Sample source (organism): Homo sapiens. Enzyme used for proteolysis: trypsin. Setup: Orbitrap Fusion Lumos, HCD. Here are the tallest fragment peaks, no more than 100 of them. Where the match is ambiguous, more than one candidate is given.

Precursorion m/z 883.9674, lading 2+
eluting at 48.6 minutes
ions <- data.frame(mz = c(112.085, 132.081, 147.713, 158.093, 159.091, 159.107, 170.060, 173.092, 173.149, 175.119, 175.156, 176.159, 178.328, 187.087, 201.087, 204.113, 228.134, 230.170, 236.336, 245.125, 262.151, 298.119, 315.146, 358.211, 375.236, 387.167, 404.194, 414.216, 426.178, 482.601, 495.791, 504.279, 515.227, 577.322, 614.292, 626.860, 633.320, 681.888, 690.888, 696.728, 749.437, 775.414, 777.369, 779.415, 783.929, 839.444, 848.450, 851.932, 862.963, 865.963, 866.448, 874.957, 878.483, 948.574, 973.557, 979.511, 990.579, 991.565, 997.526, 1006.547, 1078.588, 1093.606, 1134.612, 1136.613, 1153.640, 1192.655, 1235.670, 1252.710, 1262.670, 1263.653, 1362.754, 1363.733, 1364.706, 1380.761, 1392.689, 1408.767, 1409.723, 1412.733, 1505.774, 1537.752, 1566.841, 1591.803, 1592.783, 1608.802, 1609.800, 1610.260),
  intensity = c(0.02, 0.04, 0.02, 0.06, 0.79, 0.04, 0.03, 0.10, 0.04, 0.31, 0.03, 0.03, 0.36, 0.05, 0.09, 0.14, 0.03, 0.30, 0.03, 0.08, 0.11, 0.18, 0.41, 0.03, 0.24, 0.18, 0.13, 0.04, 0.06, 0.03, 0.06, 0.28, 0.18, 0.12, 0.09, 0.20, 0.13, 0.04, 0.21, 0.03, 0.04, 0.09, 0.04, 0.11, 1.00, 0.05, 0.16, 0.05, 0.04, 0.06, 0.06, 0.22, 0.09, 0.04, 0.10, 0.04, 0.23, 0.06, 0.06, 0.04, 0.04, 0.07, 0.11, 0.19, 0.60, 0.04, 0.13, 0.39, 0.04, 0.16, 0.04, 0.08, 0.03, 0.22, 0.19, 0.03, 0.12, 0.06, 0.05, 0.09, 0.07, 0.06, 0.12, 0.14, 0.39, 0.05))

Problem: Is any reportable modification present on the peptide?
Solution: Yes. Mods: a TMT 6/10/11-plex tag on K7.

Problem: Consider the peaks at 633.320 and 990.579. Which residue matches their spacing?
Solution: The residue matching the gap of 357.259 is lysine (K) with a TMT 6/10/11-plex tag, residue mass 357.258.

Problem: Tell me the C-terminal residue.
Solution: Residue: arginine (R).

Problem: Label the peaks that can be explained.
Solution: 175.119 = y1 | 262.151 = y2 | 375.236 = y3 | 504.279 = y4 | 633.320 = y5 | 990.579 = y6 | 495.791 = y6^2 | 1153.640 = y7 | 577.322 = y7^2 | 1252.710 = y8 | 626.860 = y8^2 | 1380.761 = y9 | 690.888 = y9^2 | 1566.841 = y10 | 783.929 = y10^2 | 848.450 = y11^2 | 201.087 = b2 | 387.167 = b3 | 515.227 = b4 | 614.292 = b5 | 1134.612 = b7 | 1263.653 = b8 | 1392.689 = b9 | 1505.774 = b10 | 158.093 = y1-NH3 | 245.125 = y2-NH3 | 358.211 = y3-NH3 | 973.557 = y6-NH3 | 1136.613 = y7-NH3 | 1235.670 = y8-NH3 | 1362.754 = y9-H2O | 1363.733 = y9-NH3 | 681.888 = y9-H2O^2 | 775.414 = y10-NH3^2 | 839.444 = y11-H2O^2 | 173.092 = a2 | 1364.706 = a9 | 874.957 = prec-H2O^2 | 228.134 = int QV | 315.146 = int WQ | 414.216 = int WQV | 749.437 = int VYK[TMT6plex]E | 779.415 = int YK[TMT6plex]EE | 159.091 = imm(W) | 230.170 = cleaved tag

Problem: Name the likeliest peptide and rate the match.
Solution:
  AEWQVYK[TMT6plex]EEISR (prob. 0.99)

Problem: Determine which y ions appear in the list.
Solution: y1, y2, y3, y4, y5, y6, y7, y8, y9, y10 and y11.

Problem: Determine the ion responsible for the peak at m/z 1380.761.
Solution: The ion y9 accounts for m/z 1380.761: the last 9 residues (QVYKEEISR), charge 1+.

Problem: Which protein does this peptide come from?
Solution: Transcription factor A, mitochondrial (TFAM, Q00059), residues 105 to 116.